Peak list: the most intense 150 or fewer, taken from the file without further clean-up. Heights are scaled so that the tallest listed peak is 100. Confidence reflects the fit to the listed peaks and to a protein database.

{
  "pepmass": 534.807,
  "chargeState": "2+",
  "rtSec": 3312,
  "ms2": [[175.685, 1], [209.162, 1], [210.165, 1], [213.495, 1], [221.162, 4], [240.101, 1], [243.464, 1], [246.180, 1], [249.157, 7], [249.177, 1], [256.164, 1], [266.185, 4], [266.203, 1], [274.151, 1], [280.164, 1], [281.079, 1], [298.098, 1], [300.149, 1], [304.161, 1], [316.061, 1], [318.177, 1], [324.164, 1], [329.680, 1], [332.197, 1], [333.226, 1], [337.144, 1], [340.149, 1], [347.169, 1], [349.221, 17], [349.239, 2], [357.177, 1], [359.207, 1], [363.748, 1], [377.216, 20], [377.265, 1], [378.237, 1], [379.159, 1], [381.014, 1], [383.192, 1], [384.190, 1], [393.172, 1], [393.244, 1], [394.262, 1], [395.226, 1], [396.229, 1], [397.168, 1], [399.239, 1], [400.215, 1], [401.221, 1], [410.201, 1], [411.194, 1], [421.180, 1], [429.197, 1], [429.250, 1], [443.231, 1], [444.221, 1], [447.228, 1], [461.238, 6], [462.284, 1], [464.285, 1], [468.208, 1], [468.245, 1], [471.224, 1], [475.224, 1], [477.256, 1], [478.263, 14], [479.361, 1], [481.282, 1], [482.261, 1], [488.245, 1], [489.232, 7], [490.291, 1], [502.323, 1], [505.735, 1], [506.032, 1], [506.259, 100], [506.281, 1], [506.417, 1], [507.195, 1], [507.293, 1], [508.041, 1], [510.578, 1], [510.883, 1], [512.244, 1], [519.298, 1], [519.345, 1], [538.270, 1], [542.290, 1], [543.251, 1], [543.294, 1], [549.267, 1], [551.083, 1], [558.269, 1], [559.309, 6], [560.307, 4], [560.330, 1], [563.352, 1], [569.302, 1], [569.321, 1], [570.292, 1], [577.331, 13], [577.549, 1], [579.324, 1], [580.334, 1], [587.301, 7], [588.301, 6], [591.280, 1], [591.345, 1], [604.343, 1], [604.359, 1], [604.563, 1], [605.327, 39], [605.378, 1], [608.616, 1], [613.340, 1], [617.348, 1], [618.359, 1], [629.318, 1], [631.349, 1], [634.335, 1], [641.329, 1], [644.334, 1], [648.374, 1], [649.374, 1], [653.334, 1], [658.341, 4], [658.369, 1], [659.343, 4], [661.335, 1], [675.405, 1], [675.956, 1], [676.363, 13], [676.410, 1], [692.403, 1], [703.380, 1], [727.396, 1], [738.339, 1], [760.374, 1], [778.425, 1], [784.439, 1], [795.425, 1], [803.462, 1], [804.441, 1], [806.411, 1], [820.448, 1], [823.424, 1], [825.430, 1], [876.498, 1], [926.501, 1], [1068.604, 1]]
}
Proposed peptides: {"TFKELGVFK": "65%"}
Precursor neutral mass: 1067.599 Da
Fragment matches:
329.680  b6-H2O++
349.221  a3
359.207  b3-H2O
377.216  b3
393.244  y3
478.263  a4
488.245  b4-H2O
489.232  b4-NH3
506.259  b4
563.352  y5
648.374  a6
649.374  a6 iso1
658.369  b6-H2O
676.363  b6
692.403  y6
803.462  y7-NH3
1068.604  precursor

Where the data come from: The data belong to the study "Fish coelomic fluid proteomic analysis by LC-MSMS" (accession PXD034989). Digestion was done with trypsin. Mass spectrometer: timsTOF Pro.